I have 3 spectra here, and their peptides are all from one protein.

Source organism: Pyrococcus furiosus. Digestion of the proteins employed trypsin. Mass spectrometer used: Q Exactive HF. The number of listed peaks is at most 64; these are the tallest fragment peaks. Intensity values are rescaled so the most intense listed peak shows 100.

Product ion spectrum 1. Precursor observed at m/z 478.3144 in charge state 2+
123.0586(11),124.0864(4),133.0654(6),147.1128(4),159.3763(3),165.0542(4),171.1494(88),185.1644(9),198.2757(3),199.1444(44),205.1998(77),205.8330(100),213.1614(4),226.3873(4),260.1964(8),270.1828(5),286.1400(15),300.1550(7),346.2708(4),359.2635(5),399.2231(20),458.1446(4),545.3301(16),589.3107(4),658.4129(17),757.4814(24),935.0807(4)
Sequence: VVVLGEVLK
Confidence: 99%
Annotation:
147.11 y(1)
260.20 y(2)
359.26 y(3)
545.33 y(5)
658.41 y(6)
757.48 y(7)
199.14 b(2)
171.15 a(2)
185.16 internal VL-CO
213.16 internal VL
270.18 internal VLG
286.14 internal GEV
300.16 internal LGE
399.22 internal VLGE

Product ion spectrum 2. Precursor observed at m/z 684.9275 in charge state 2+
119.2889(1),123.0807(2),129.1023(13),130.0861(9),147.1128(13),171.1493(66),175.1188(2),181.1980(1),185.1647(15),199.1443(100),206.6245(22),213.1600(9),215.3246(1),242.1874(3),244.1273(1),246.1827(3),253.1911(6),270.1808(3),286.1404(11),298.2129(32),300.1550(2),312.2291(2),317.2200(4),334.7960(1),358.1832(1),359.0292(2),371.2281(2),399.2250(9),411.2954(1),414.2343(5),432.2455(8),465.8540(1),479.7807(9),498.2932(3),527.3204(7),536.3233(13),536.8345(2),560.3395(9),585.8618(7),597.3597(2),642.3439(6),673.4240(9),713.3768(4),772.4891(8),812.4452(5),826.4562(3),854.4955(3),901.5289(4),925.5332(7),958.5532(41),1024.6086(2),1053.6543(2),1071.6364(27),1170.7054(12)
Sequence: VVVLGEVLKDAVK
Confidence: 99%
Annotation:
147.11 y(1)
246.18 y(2)
317.22 y(3)
432.25 y(4)
560.34 y(5)
673.42 y(6)
772.49 y(7)
901.53 y(8)
958.55 y(9)
479.78 y(9)++
1071.64 y(10)
536.32 y(10)++
1170.71 y(11)
585.86 y(11)++
199.14 b(2)
298.21 b(3)
411.30 b(4)
597.36 b(6)
129.10 y(1)-H2O
130.09 y(1)-NH3
414.23 y(4)-H2O
527.32 y(10)-H2O++
171.15 a(2)
185.16 internal VL-CO
213.16 internal VL
242.19 internal LK
244.13 internal KD
270.18 internal VLG
286.14 internal GEV
300.16 internal LGE
312.23 internal VVL
399.23 internal VLGE

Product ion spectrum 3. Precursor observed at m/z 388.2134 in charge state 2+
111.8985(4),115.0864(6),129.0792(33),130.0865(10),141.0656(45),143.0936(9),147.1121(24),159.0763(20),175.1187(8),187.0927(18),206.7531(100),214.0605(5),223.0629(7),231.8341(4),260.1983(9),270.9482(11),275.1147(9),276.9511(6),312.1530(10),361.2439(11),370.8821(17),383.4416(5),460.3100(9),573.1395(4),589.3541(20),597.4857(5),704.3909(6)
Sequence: ADEVTIK
Confidence: 99%
Annotation:
147.11 y(1)
260.20 y(2)
361.24 y(3)
460.31 y(4)
589.35 y(5)
704.39 y(6)
130.09 y(1)-NH3
159.08 a(2)

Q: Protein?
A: DNA polymerase sliding clamp (pcn, O73947).

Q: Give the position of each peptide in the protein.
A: VVVLGEVLK (134-142), VVVLGEVLKDAVK (134-146), ADEVTIK (214-220).

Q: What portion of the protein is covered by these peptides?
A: 8% coverage, from 20 of 249 residues.